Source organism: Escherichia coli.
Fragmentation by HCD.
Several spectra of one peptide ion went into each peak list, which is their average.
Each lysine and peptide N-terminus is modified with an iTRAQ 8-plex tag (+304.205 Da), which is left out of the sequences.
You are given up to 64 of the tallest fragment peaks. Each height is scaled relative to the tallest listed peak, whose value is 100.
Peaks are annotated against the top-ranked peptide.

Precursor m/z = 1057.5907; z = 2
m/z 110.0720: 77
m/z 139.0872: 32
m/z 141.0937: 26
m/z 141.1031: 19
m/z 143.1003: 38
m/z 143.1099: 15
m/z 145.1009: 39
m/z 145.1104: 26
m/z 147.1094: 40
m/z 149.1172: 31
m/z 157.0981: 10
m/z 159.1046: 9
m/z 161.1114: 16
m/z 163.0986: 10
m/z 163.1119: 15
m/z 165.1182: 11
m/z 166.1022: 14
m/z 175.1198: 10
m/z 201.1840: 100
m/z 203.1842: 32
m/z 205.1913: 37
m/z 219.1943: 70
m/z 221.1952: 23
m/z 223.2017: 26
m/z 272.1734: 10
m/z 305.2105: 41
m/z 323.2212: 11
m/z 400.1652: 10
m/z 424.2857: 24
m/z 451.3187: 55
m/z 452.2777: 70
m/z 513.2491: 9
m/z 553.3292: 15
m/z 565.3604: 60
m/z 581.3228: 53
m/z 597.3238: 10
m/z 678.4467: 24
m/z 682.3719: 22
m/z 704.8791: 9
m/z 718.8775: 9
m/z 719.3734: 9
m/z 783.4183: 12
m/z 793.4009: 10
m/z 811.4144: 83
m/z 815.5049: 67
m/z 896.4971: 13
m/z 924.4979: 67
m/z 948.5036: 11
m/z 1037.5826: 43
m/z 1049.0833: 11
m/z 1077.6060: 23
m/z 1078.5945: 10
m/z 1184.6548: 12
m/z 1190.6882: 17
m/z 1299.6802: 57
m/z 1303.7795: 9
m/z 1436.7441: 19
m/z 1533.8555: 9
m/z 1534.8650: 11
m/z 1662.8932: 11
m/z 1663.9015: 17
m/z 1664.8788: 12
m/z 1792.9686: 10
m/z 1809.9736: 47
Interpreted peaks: 451.32 is y1+ +K, 565.36 is y2+ +N, 678.45 is y3+ +I, 815.50 is y4+ +H, 1077.61 is y6+ +FD, 1190.69 is y7+ +I, 1303.78 is y8+ +I, 1533.86 is y10+ +TE, 1662.89 is y11+ +E, 452.28 is b1+ +F, 581.32 is b2+ +E, 682.37 is b3+ +T, 811.41 is b4+ +E, 924.50 is b5+ +I, 1037.58 is b6+ +I, 1184.65 is b7+ +F, 1299.68 is b8+ +D, 1436.74 is b9+ +H, 718.88 is b9++, 793.40 is b4-H2O+, 424.29 is a1+, 553.33 is a2+, 783.42 is a4+, 896.50 is a5+, 1049.08 is precursor-NH3++, 400.17 is FDH internal, 513.25 is IFDH internal, 110.07 is imm. H, 305.21 is cleaved tag, 719.37 is b9++ isotope, 1078.59 is y6+ isotope, 1534.87 is y10+ isotope, 1663.90 is y11+ isotope, 1664.88 is y11+ 2nd isotope
Peptide call: FETEIIFDHINK - 0.99
Mods: only the fixed ones; Molecular formula: C84[13C]14H152N22[15N]2O27; Calculated monoisotopic mass: 2113.1669 Da; Intensity explained: 57%; Bonds covered: 11 of 11; Source protein: Thioredoxin reductase (trxB, P0A9P4); Protein's organism: Escherichia coli